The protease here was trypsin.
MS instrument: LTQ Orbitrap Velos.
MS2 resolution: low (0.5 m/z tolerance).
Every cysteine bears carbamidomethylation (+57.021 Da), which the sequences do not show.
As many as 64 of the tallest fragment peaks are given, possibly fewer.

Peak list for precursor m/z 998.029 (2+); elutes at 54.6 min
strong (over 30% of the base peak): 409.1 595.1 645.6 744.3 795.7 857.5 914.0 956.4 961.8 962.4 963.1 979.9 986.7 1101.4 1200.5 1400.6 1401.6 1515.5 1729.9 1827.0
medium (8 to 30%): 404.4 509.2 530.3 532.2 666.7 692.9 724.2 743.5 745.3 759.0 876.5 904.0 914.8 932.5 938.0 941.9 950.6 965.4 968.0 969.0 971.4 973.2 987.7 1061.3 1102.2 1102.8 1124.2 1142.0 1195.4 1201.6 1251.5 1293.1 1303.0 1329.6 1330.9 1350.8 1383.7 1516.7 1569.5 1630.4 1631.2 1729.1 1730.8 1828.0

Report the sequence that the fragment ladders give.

For precursor m/z 998.029 and charge 2+: neutral mass 1994.043 Da.

y series, C-terminal residue first, counted from water plus a proton (19.018):
y ion 404.4: +385.4 = a gap, not read here
y ion 532.2: +127.8 = K/Q
y ion 645.6: +113.4 = L/I
y ion 744.3: +98.7 = V
y ion 857.5: +113.2 = L/I
y ion 986.7: +129.2 = E
y ion 1101.4: +114.7 = D
y ion 1200.5: +99.1 = V
y ion 1329.6: +129.1 = E
y ion 1400.6: +71.0 = A
y ion 1515.5: +114.9 = D
y ion 1729.9: +214.4 = a gap that may be D + V, or L/I + T (this step gives no order)
y ion 1827.0: +97.1 = P
From the last y ion to the whole peptide (MH+): 168.1 = a gap that may be A + P (this step gives no order)

The b series is read from the N-terminus and starts from a proton (1.007):
b ion 595.1: +594.1 = a gap, not read here
b ion 1251.5: +656.4 = a gap, not read here
b ion 1350.8: +99.3 = V

The steps fix [168.1]P[214.4]DAEVDELVL(K/Q)[385.4], where a mass stands for residues that they leave open. L = Leu or Ile.

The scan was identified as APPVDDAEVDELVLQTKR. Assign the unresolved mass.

AP weighs 168.090, for the gap of 168.1.
VD weighs 214.095, for the gap of 214.4.
TKR weighs 385.244, for the gap of 385.4.
Peptide mass: 1994.032 Da (calculated).

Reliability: 0.99
Identified fragments: y16++ (914.0), y8+ (986.7), y12+ (1400.6), y17++ (962.4), y16+ (1827.0), y9+ (1101.4), y5+ (645.6), y7+ (857.5), y10+ (1200.5), y12+ isotope (1401.6), y15+ (1729.9), y6+ (744.3), y13+ (1515.5), b6+ (595.1), y12-NH3+ (1383.7), b13+ (1350.8), y10+ isotope (1201.6), y4+ (532.2), y11+ (1329.6), b12+ (1251.5), y3+ (404.4), y8+ isotope (987.7), y15+ isotope (1730.8), y13+ isotope (1516.7), y16+ isotope (1828.0), b9-H2O+ (876.5)